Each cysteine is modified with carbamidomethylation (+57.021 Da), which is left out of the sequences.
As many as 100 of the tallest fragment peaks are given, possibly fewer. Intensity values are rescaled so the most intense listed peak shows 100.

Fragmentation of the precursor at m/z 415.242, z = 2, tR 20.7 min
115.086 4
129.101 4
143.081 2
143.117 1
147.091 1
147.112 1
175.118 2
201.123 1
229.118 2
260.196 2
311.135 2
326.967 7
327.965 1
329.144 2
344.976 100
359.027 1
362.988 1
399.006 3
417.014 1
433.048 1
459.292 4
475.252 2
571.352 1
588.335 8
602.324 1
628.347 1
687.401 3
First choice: AAVEAQLK (0.90)
Modified residues: none
Formula: C36H64N10O12
Theoretical neutral mass: 828.4705 Da
Intensity explained: 17%
Bonds covered: 5 of 7
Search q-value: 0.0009
Precursor neutral mass: 828.469 Da
Order not fixed by the main ion series: A5-Q6
Fragment annotation: 147.112 = y1+ +K | 260.196 = y2+ +L | 459.292 = y4+ +AQ | 588.335 = y5+ +E | 687.401 = y6+ +V | 143.081 = b2+ +AA | 129.101 = y1-H2O+ | 115.086 = a2+

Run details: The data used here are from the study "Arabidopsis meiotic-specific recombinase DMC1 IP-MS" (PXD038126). The biological material was derived from Arabidopsis thaliana. Digestion of the proteins employed trypsin. The instrument was Orbitrap Fusion Lumos, and the fragmentation method was HCD.